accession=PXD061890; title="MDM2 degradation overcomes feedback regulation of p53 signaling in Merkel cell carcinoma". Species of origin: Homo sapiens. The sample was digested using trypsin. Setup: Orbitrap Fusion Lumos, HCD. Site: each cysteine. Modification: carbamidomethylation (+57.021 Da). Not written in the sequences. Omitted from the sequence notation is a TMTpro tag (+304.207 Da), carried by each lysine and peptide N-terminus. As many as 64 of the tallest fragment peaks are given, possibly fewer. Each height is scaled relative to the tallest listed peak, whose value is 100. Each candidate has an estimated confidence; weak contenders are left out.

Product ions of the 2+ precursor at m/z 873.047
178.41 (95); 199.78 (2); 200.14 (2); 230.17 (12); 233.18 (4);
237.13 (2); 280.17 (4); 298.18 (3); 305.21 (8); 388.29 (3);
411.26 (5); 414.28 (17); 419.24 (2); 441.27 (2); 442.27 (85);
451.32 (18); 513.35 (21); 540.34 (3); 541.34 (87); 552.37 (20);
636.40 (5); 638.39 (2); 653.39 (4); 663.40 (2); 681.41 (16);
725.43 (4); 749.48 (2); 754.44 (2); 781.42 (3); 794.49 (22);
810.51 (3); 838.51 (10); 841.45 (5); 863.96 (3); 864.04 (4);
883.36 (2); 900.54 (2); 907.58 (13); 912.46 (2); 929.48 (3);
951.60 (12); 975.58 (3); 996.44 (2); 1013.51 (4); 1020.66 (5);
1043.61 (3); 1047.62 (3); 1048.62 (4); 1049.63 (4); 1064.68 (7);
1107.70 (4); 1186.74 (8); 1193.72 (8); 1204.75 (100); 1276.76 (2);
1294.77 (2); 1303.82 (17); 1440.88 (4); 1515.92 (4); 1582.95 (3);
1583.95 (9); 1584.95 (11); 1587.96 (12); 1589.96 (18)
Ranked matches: {"HVPSLILETK": 0.99}
Molecular formula: C68[13C]14H139N15[15N]4O21; Intensity explained: 68%; Cleavages seen: 9 of 9; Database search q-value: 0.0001; From protein: Acetoacetyl-CoA synthetase (AACS, Q86V21); Residues: 615-624; Taxon: Homo sapiens; Order taken from the database: none
What each peak is: 451.32 y1; 552.37 y2; 681.41 y3; 794.49 y4; 907.58 y5; 1020.66 y6; 1107.70 y7; 1204.75 y8; 1303.82 y9; 442.27 b1; 541.34 b2; 638.39 b3; 725.43 b4; 838.51 b5; 951.60 b6; 1064.68 b7; 1193.72 b8; 1294.77 b9; 663.40 y3-H2O; 1186.74 y8-H2O; 1276.76 b9-H2O; 414.28 a1; 513.35 a2; 810.51 a5; 864.04 parent-H2O++; 280.17 internal PSL-H2O; 298.18 internal PSL; 411.26 internal PSLI; 653.39 internal PSLILE; 305.21 whole tag